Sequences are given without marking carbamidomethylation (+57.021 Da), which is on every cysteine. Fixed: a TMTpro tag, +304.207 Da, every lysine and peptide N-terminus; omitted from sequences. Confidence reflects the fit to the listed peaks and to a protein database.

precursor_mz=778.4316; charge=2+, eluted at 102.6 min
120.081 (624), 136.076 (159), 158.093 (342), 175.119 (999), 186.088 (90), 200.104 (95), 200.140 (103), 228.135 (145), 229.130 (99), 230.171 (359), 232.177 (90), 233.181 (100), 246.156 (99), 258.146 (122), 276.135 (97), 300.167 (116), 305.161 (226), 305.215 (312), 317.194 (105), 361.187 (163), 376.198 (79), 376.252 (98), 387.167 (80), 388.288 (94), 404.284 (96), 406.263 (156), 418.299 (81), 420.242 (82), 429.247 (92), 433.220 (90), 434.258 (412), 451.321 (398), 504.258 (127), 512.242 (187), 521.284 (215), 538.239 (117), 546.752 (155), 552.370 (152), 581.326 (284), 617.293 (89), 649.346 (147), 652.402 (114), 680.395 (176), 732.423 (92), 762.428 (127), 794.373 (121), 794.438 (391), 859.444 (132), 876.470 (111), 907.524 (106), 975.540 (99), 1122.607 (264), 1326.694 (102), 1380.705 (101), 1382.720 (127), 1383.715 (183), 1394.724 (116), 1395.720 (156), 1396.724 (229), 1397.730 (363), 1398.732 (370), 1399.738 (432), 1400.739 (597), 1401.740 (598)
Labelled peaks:
y(1) +R	175.12
y(2) +A	246.16
y(3) +A	317.19
y(5) +GF	521.28
y(6) +Q	649.35
y(7) +L	762.43
y(8) +N	876.47
y(9) +V	975.54
y(10) +F	1122.61
b(1) +E	434.26
b(2) +F	581.33
b(3) +V	680.40
b(4) +N	794.44
b(5) +L	907.52
y(1)-NH3	158.09
y(2)-NH3	229.13
y(3)-NH3	300.17
y(5)-NH3	504.26
y(8)-NH3	859.44
a(1)	406.26
a(3)	652.40
internal-QG	186.09
internal-NL-CO	200.14
internal-NL	228.14
internal-GFA	276.14
internal-FVN	361.19
immonium F	120.08
intact tag	305.22
Sequences that fit:
1. EFVNLQGFAAR (0.99)
Elemental formula: C65[13C]7H111N17[15N]2O19
Monoisotopic mass: 1554.8479 Da
Error: +0.5 ppm
Share of listed intensity explained: 48%
Bonds covered: 9 of 10
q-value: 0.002

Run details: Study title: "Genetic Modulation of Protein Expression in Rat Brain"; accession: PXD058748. Source species: Rattus norvegicus. Conditions of this sample: material: whole brain. Enzymatic digestion was performed using trypsin. MS instrument: Orbitrap Fusion | fragmentation: HCD.